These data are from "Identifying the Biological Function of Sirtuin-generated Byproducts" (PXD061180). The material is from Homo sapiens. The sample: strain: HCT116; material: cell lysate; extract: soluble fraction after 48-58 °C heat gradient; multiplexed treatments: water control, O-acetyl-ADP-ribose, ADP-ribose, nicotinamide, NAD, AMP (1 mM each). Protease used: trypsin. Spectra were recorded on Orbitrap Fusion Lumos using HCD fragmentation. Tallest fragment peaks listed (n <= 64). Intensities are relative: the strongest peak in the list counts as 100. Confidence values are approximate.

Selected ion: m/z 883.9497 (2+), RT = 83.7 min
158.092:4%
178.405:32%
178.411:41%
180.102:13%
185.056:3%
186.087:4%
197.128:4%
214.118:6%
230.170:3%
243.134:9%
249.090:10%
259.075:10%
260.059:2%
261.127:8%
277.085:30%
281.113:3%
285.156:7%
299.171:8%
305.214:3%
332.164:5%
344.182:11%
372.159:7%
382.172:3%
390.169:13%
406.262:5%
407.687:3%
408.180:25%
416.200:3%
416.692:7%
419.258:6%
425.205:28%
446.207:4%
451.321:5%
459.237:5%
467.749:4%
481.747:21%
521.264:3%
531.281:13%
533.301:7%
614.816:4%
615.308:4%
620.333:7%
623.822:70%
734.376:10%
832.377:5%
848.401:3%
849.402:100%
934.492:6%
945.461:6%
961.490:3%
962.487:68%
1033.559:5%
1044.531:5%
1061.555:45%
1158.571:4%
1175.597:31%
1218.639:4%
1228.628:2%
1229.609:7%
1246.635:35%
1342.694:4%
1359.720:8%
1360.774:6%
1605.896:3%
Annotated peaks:
y3	408.18
y4	521.26
b1	419.26
b2	533.30
b3	620.33
b4	734.38
b5	849.40
b6	962.49
b7	1061.56
b8	1175.60
b9	1246.64
b10	1359.72
y2-H2O	243.13
y3-CH4SO	344.18
y3-H2O	390.17
b5-NH3	832.38
b6-NH3	945.46
b7-NH3	1044.53
b8-NH3	1158.57
b9-H2O	1228.63
b9-NH3	1229.61
b10-NH3	1342.69
a6	934.49
a7	1033.56
a9	1218.64
internal-NA-CO	158.09
internal-NA	186.09
internal-VN	214.12
internal-M[+15.9949]E-CO	249.09
internal-M[+15.9949]E-H2O	259.08
internal-IM[+15.9949]	261.13
internal-M[+15.9949]E	277.09
internal-VNA	285.16
internal-NAI	299.17
internal-AIM[+15.9949]	332.16
internal-NAIM[+15.9949]	446.21
cleaved tag	305.21
Sequence: [+304.2071]-NNSNDIVNAIM[+15.9949]EL, probability 99%
Modified residues: a TMTpro tag on the N-terminus and oxidation on M11
Theoretical neutral mass: 1765.8841 Da
Precursor mass error: +0.4 ppm
Cleavages seen: 10 of 12
Measured neutral mass: 1765.885 Da
Order not fixed by the main ion series: M11-L13